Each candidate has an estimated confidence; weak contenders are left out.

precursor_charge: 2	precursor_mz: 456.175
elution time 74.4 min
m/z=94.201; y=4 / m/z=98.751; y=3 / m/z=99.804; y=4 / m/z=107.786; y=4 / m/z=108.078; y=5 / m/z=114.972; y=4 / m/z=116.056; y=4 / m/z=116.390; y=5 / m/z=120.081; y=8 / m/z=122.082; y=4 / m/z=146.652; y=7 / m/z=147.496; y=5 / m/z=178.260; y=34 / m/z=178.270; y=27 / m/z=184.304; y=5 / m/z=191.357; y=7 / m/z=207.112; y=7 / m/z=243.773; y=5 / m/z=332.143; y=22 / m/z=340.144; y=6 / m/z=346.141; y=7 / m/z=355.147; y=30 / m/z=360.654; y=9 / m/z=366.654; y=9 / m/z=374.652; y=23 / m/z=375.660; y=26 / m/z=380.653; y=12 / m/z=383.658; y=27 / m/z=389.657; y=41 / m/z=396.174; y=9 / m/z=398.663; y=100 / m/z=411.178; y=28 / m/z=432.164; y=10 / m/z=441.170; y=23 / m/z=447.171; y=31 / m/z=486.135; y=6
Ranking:
  GPM[Oxidation]YDDPT, probability 30%
Fragment matches:
  447.17 y(4)
  332.14 y(3)

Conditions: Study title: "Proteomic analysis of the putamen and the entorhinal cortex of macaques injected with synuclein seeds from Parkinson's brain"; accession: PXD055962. The sample: organism: Papio (baboon). Digestion: trypsin. These are HCD spectra acquired on Orbitrap Fusion Lumos.